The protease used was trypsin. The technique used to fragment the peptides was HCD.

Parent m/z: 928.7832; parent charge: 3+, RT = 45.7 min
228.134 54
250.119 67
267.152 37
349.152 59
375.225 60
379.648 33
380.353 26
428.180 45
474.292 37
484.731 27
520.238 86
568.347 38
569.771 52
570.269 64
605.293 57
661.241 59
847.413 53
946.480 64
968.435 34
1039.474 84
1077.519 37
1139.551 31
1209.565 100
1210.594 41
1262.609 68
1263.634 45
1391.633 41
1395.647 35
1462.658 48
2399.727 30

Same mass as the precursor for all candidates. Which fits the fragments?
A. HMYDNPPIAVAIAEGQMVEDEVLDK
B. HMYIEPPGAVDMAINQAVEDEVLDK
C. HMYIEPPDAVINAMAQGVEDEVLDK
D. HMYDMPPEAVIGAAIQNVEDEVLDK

HMYDNPPIAVAIAEGQMVEDEVLDK, choice A. The b and y ion matches total 17 for A, 4 for B, 4 for C and 4 for D.

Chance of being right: 99%
Assignments: 1209.565 is b11; 520.238 is b9^2; 1039.474 is b9; 1262.609 is y11; 570.269 is b10^2 M+1; 946.480 is y8; 375.225 is y3; 661.241 is b5; 605.293 is b11^2; 847.413 is y7; 569.771 is b10^2; 1462.658 is y13; 428.180 is b7^2; 1391.633 is y12; 1077.519 is y9; 474.292 is y4; 968.435 is b8; 379.648 is b6^2